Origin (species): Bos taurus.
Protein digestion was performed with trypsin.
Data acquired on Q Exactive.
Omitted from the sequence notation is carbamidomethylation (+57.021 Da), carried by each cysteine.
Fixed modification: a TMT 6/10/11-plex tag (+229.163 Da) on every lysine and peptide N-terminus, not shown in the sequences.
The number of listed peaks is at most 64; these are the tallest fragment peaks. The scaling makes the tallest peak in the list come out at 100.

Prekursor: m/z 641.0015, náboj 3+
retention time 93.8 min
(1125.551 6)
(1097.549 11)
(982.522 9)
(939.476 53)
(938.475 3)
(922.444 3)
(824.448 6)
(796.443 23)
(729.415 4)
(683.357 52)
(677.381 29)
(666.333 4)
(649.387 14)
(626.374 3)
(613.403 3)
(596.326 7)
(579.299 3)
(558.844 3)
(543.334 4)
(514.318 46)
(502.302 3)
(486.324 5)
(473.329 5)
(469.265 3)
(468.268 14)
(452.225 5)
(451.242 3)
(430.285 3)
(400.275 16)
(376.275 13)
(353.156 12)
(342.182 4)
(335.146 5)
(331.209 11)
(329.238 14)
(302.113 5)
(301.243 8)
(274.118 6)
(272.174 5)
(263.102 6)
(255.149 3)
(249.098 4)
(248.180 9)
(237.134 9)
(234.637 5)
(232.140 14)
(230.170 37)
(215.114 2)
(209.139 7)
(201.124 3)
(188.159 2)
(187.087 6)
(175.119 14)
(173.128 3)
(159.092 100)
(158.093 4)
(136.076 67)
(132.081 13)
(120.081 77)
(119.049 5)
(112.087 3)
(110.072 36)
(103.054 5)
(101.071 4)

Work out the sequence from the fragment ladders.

The precursor's neutral mass is 1919.983 Da, given m/z 641.0015 and charge 3+.

y fragments, read from the C-terminus, starting with one water and one proton (19.018):
y1 175.119: +156.101 = R
y2 232.140: +57.021 = G
y3 331.209: +99.069 = V
y4 468.268: +137.059 = H
y5 596.326: +128.058 = Q
y6 683.357: +87.031 = S
y7 796.443: +113.086 = L/I
y8 982.522: +186.079 = W
y9 1097.549: +115.027 = D
Last y ion to MH+: 823.44 = an unassigned stretch

We read the b series from the N-terminus, starting from a proton (1.007):
b1 329.238: +328.231 = V with the terminal +229.16
b2 400.275: +71.037 = A
b3 514.318: +114.043 = N
b4 677.381: +163.063 = Y
b5 824.448: +147.067 = F
b6 939.476: +115.028 = D
b7 1125.551: +186.075 = W

Spectrum assigned to VANYFDWISQHVGR (calc. 1919.985 Da). Telling L from I takes more than these masses.

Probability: 0.99
Peak assignments: Q immonium = 101.07; H immonium = 110.07; R-17 immonium = 112.09; F immonium = 120.08; Y immonium = 136.08; y1-17 = 158.09; W immonium = 159.09; int IS-28 = 173.13; y1 = 175.12; int IS = 201.12; int HV-28 = 209.14; y2-17 = 215.11; cleaved tag = 230.17; y2 = 232.14; y4(2+) = 234.64; int HV = 237.13; int FD = 263.10; int DW-28 = 274.12; a1 = 301.24; int DW = 302.11; b1 = 329.24; y3 = 331.21; int SQH-18 = 335.15; y6(2+) = 342.18; int SQH = 353.16; b2 = 400.28; y4-17 = 451.24; int SQHV = 452.23; y4 = 468.27; a3 = 486.32; b3 = 514.32; y5-17 = 579.30; y5 = 596.33; a4 = 649.39; y6-17 = 666.33; b4 = 677.38; y6 = 683.36; y7 = 796.44; b5 = 824.45; b6-17 = 922.44; b6 = 939.48; y8 = 982.52; y9 = 1097.55; b7 = 1125.55